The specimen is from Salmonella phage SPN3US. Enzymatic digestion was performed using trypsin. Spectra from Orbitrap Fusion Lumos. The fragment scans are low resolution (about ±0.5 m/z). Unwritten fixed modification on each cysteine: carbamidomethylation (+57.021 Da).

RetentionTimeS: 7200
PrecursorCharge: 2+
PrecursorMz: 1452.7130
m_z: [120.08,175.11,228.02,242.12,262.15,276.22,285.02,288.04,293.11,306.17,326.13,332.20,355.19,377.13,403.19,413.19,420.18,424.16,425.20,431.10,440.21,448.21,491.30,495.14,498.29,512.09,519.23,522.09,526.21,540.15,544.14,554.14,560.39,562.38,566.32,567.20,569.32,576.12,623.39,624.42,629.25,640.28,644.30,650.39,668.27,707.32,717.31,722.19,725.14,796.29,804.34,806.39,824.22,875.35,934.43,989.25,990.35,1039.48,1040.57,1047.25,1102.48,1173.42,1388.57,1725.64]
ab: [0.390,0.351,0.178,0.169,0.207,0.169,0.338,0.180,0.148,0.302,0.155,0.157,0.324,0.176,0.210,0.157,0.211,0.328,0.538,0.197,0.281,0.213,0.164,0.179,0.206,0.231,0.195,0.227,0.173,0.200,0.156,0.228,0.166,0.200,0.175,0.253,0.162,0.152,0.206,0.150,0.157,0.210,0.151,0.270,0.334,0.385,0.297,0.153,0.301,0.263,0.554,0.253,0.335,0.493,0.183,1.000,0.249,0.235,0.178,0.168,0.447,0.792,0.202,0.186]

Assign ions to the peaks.
immonium F 120.08
y1 175.11
y2 262.15
b3-H2O 288.04
b3 306.17
b4 377.13
y3 425.20
b5-H2O 522.09
b5 540.15
y4 554.14
a6 569.32
a7 640.28
b7-H2O 650.39
b7 668.27
b8-H2O 707.32
y5 717.31
b8 725.14
a9 796.29
y6 804.34
b9-H2O 806.39
b9 824.22
y7 875.35
b10-H2O 934.43
y8 989.25
y8 isotope 990.35
y9 1102.48
y10 1173.42

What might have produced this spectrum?
TGFAYGAGVQINPVENIAINASYEYSR
Confidence: 99%
Other candidates: none